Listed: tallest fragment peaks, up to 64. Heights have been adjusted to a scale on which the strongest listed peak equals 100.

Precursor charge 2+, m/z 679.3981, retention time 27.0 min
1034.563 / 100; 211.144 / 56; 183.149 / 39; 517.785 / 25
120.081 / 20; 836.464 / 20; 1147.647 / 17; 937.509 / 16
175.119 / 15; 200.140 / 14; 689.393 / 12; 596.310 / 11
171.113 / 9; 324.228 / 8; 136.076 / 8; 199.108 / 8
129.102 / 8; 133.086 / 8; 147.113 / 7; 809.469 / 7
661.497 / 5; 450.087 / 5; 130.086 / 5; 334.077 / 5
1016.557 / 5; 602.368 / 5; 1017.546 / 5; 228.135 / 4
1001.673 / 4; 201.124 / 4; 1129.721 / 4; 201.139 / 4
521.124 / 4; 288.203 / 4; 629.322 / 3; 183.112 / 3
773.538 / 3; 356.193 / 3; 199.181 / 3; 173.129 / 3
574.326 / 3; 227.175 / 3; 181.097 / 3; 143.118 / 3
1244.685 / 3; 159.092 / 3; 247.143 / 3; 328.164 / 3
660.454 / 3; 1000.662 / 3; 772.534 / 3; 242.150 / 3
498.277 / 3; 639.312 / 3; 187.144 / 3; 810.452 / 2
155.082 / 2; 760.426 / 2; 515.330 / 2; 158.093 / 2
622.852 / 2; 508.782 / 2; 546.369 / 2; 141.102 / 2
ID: LPLPTFSSLNLR (confident, 99%)
Molecular formula: C63H104N16O17
Calculated monoisotopic mass: 1356.7765 Da
Error: +3.8 ppm
Share of listed intensity explained: 73%
Bond coverage: 10 of 11
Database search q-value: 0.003
Protein: Vimentin (Vim, P20152)
Protein positions: 413-424
Taxon: Mus musculus
Precursor neutral mass: 1356.782 Da
Termini: one end was not made by the enzyme
Order taken from the database: L9-N10
Peak identities:
1034.563,y9
211.144,b2
183.149,a2
517.785,y9^2+
120.081,F immonium
836.464,y7
1147.647,y10
937.509,y8
175.119,y1
200.140,int LN-CO
689.393,y6
171.113,int PT-CO
324.228,b3
199.108,int PT
1016.557,y9-H2O
602.368,y5
228.135,int LN
201.124,int SL
288.203,y2
183.112,int SL-H2O
173.129,int SL-CO
574.326,y10^2+
181.097,int PT-H2O
515.330,y4
158.093,y1-NH3
622.852,y11^2+
508.782,y9-H2O^2+

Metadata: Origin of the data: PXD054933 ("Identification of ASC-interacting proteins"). The sample under study is from Mus musculus. Immunoprecipitation-mass spectrometry with an anti-ASC antibody was used to find proteins that interact with ASC during NLRP3 inflammasome stimulation. Wild-type and Asc knockout mouse bone marrow-derived macrophages were stimulated with LPS and ATP. The knockout IP serves as the background control. Sample details: material: bone marrow-derived macrophages; genotype: wild type; treatment: LPS plus ATP; dose: LPS 500 ng/mL, ATP 5 mM; extract: anti-ASC immunoprecipitation. The protease here was trypsin. The instrument in this experiment was Q Exactive HF; ions were fragmented by HCD.